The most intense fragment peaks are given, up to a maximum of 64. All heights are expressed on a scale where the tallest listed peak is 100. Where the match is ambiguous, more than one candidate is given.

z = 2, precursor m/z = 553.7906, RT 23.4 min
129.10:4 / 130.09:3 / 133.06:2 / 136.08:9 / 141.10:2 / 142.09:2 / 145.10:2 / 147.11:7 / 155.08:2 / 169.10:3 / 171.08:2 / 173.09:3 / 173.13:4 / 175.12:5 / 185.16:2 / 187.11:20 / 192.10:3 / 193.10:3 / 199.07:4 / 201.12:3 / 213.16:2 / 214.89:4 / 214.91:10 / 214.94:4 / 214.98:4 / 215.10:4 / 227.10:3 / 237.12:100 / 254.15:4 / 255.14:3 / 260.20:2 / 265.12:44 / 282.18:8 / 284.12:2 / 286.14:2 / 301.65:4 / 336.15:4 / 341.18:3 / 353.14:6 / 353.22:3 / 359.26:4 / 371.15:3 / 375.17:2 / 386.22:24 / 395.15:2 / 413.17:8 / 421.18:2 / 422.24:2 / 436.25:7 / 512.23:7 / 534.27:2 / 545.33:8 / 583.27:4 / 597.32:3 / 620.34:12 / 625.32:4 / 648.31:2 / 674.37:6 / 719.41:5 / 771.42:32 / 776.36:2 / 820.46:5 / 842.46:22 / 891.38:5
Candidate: TYAPEGEVLK - confident
Modified residues: none; Molecular formula: C50H79N11O17; Precursor error: +1.0 ppm; Intensity explained: 64%; Backbone bonds with an ion: 7 of 9; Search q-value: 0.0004; Observed mass: 1105.567 Da; Termini: one end was not made by the enzyme; Residues whose order the peaks leave open: T1-Y2, G6-E7
Fragment ions: 147.11 = y1 | 260.20 = y2 | 359.26 = y3 | 545.33 = y5 | 674.37 = y6 | 771.42 = y7 | 386.22 = y7²⁺ | 842.46 = y8 | 265.12 = b2 | 336.15 = b3 | 129.10 = y1-H2O | 130.09 = y1-NH3 | 237.12 = a2 | 141.10 = internal AP-CO | 169.10 = internal AP | 185.16 = internal VL-CO | 213.16 = internal VL | 227.10 = internal PE | 284.12 = internal PEG | 286.14 = internal GEV | 413.17 = internal PEGE | 512.23 = internal PEGEV | 625.32 = internal PEGEVL | 136.08 = imm Y

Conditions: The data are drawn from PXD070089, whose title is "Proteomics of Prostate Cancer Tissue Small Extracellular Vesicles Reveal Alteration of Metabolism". The biological material was derived from Mus musculus. Sample details: material: prostate tissue small extracellular vesicles; extract: ultracentrifugation with iodixanol density cushion. Digestion was done with trypsin. The mass spectrometer used was Q Exactive HF, with HCD as the fragmentation method.